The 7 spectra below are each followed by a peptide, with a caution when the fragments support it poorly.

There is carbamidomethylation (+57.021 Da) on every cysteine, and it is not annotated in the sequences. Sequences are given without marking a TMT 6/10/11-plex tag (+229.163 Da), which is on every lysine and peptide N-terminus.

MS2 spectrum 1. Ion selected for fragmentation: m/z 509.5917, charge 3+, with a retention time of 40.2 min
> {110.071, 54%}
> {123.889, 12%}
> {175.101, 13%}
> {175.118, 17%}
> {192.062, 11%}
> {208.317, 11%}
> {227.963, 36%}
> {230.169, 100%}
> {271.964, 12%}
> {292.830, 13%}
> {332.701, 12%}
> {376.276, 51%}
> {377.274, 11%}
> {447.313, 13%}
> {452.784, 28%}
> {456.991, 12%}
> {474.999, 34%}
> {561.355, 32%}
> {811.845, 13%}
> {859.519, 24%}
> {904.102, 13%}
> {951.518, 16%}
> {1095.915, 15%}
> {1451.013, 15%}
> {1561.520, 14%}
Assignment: unknown

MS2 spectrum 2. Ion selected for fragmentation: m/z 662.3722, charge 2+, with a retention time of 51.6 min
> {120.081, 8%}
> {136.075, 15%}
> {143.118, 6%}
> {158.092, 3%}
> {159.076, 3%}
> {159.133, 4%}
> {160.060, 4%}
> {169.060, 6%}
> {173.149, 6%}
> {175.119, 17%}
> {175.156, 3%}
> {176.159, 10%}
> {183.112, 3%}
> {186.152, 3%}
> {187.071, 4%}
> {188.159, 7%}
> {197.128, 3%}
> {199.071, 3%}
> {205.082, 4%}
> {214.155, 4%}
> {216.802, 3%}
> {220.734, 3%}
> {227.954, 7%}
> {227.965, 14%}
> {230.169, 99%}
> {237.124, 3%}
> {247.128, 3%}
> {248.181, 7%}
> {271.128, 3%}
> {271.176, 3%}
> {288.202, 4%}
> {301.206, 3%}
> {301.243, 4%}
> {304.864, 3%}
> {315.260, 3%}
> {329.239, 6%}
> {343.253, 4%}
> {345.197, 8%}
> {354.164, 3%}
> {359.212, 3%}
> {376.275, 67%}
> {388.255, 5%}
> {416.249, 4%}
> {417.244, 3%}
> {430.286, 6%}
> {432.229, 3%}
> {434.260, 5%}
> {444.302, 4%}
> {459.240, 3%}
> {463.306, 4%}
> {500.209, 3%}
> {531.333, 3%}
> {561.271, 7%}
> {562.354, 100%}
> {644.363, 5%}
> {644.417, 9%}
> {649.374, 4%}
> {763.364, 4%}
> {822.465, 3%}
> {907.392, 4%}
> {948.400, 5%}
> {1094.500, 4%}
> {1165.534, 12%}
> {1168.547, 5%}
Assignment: unidentified

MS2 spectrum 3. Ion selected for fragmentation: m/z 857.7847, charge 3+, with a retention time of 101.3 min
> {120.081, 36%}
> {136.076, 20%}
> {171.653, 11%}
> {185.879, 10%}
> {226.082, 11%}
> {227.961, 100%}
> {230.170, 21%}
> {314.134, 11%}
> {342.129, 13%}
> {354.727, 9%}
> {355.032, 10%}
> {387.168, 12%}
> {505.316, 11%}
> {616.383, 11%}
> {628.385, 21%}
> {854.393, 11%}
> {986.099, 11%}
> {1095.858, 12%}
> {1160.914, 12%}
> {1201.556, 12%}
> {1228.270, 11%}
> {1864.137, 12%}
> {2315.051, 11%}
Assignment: not identified

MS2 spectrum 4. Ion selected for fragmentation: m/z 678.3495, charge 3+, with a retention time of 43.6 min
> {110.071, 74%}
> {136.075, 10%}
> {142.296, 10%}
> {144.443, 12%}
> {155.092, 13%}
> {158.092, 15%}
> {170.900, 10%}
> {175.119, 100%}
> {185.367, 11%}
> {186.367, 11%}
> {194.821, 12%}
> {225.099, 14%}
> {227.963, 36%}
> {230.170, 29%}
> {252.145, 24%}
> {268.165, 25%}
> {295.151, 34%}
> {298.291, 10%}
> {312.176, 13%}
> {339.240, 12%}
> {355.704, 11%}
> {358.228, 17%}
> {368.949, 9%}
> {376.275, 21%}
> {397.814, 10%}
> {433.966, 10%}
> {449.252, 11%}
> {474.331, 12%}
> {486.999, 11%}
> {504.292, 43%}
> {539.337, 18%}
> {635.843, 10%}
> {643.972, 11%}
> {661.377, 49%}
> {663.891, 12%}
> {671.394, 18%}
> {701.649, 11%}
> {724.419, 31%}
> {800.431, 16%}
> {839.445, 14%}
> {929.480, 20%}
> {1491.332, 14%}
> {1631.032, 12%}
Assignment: QIAEEEQHDGGAYK, probability 0.99
Bonds covered: 8 of 13
Interpreted peaks: 110.071 imm H, 136.075 imm Y, 230.170 cleaved tag, 358.228 b1, 376.275 y1, 539.337 y2, 671.394 b4, 724.419 y5, 800.431 b5, 839.445 y6, 929.480 b6

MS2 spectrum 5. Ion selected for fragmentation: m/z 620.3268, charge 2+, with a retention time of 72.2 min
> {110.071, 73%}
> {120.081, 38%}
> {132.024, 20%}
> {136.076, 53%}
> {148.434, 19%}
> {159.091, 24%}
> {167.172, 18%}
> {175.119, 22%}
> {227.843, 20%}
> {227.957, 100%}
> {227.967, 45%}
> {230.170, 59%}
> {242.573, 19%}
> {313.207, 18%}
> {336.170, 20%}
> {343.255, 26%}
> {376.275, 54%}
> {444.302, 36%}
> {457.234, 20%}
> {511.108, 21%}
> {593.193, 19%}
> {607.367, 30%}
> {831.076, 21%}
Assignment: no reliable match

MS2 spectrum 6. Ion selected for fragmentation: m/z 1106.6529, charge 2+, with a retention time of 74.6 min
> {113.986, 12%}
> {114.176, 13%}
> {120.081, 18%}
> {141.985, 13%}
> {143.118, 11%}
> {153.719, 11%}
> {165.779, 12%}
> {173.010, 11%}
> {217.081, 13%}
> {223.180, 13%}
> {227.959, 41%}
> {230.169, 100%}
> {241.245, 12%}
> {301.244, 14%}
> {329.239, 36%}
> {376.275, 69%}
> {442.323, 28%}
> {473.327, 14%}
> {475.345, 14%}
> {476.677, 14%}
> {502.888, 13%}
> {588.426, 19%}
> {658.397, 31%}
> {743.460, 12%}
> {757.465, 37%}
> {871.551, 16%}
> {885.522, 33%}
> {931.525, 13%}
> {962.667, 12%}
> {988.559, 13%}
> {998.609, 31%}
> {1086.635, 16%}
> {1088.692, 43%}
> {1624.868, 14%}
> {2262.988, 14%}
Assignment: not identified

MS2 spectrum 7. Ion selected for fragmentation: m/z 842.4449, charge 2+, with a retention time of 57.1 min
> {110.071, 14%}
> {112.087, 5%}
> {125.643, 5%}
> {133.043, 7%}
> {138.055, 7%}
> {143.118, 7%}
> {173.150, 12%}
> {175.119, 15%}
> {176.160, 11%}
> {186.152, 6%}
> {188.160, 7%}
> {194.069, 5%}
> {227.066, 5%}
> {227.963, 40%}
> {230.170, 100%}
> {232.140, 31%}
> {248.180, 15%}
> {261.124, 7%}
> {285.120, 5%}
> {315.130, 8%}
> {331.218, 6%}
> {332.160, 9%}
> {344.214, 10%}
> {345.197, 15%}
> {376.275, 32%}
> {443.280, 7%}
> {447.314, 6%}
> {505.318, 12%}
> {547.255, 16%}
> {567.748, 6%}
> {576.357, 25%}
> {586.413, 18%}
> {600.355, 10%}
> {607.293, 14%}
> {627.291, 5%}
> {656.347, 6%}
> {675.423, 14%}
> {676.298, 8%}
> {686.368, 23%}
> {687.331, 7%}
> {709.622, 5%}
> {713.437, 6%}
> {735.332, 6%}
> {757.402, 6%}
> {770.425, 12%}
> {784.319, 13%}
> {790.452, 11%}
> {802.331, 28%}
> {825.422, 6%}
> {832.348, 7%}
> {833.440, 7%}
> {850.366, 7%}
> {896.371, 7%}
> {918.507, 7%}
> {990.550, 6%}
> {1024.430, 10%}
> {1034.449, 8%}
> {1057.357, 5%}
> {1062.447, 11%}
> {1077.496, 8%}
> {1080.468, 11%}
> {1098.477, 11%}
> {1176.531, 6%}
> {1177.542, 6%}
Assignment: DSDESSFTPLK, probability 0.85
Bonds covered: 6 of 10
Interpreted peaks: 230.170 cleaved tag, 345.197 b1, 376.275 y1, 547.255 b3, 586.413 y3, 676.298 b4, 832.348 b6-H2O, 833.440 parent-H2O²⁺, 850.366 b6, 1080.468 b8-H2O, 1098.477 b8

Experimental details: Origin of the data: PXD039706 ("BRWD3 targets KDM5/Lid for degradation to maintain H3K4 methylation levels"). The sample was obtained from Drosophila melanogaster. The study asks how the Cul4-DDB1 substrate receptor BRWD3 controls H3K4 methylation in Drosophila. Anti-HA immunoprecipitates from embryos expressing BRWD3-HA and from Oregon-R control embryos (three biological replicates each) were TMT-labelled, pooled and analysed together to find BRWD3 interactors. The sample: material: embryos; time: 18-24 h after egg laying; extract: anti-HA immunoprecipitation; mixed conditions: BRWD3-HA IP and Oregon-R control IP, 3 replicates each. Cleavage enzyme: trypsin. Fragmentation by HCD; spectra measured on Orbitrap Fusion.